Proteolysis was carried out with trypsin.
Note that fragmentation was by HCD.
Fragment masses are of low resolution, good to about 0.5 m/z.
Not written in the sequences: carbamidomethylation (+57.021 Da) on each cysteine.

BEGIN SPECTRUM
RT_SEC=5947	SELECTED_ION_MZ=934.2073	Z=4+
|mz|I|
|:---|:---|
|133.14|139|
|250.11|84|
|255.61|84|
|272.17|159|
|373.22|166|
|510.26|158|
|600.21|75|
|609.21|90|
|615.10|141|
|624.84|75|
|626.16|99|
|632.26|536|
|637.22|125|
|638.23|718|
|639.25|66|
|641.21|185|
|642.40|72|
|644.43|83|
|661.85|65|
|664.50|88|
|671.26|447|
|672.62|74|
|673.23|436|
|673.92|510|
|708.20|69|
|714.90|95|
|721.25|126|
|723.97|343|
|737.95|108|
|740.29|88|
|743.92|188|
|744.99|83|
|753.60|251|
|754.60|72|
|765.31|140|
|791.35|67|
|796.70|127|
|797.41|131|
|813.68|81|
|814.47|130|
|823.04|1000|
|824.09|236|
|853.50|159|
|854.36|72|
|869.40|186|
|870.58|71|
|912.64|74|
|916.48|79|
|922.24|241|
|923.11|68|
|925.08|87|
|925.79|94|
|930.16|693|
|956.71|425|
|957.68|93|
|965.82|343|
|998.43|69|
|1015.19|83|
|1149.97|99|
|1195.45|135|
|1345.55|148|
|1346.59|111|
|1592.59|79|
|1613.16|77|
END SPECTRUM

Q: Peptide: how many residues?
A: Residues: 34.

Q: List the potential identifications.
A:
1. PASPRPDQSRPTGVPTPTSVLSCPSYEEVMHTPR, probability 99%

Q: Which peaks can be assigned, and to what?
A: {"b16^2+": 823.04, "y11^2+": 673.23, "b19-H2O^2+ or y26-H2O^3+": 956.71, "b19^2+": 965.82, "b14^2+": 723.97, "y12^2+": 753.60, "b18^2+": 922.24, "b22^3+": 743.92, "y7": 869.40, "y5": 641.21, "y3": 373.22, "y14^2+": 853.50, "y2": 272.17, "y4": 510.26, "y11": 1345.55, "b18^3+": 615.10, "b23^2+": 1195.45, "y21^3+ or y13^2+": 796.70, "b7": 721.25, "y11 isotope": 1346.59, "b21^3+ or b14-H2O^2+": 714.90, "y6": 740.29, "y4^2+ or b5^2+": 255.61, "b20^2+": 1015.19, "y13": 1592.59, "y10^2+": 624.84, "y5 isotope": 642.40, "y7 isotope": 870.58, "y8": 998.43}

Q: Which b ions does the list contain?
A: b7, b14, b16, b18, b19, b20, b22 and b23.

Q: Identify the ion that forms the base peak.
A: At m/z 823.04: b16^2+, corresponding to the first 16 residues (PASPRPDQSRPTGVPT), charge 2+.